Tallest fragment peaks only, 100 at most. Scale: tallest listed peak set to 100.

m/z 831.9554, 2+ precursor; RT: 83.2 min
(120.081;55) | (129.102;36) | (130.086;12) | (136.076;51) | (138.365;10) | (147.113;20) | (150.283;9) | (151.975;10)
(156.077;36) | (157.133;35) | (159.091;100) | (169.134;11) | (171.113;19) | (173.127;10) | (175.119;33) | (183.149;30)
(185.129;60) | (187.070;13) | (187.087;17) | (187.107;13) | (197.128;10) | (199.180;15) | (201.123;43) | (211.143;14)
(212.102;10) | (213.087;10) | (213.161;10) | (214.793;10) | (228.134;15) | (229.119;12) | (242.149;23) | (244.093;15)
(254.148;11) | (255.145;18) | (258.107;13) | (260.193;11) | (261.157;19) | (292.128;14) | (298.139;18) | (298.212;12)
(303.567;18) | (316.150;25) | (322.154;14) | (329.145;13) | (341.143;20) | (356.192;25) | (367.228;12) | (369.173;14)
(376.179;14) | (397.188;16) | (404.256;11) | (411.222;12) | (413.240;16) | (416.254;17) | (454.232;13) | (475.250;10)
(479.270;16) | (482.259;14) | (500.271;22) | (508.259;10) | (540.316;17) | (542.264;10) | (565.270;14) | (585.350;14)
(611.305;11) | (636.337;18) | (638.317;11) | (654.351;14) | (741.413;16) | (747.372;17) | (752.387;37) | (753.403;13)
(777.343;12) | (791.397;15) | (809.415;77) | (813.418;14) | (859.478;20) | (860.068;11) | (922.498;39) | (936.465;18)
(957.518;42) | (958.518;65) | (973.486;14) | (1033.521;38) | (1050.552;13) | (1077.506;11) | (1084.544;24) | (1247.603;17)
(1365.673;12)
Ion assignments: 156.077: y1 +H; 255.145: y2 +V; 356.192: y3 +T; 540.316: y5 +AL; 752.387: y7 +PD; 809.415: y8 +G; 922.498: y9 +L; 1050.552: y10 +Q; 185.129: b2 +AL; 298.212: b3 +L; 413.240: b4 +D; 500.271: b5 +S; 741.413: b7 +LQ; 791.397: y8-H2O; 1033.521: y10-NH3; 482.259: b5-H2O; 157.133: a2; 298.139: int(LDS-H2O); 316.150: int(LDS); 341.143: int(GPDA)
Matches:
- ALLDSLQLGPDALTVH: 0.99
Molecular formula: C74H123N19O24
Error: -1.6 ppm
Intensity explained: 30%
Protein's organism: Bos taurus
Measured neutral mass: 1661.896 Da
Specificity: one end was not made by the enzyme
Residues the ladder does not order: A1-L2, P10-D11, A12-L13

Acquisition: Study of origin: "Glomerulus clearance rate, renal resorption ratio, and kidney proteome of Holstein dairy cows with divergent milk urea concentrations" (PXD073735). Sample species: Bos taurus. Recorded for this sample: strain: German Holstein; material: kidney cortex and medulla; medium: total mixed ration, 15% crude protein. For digestion, trypsin was used. MS/MS acquired on Q Exactive HF.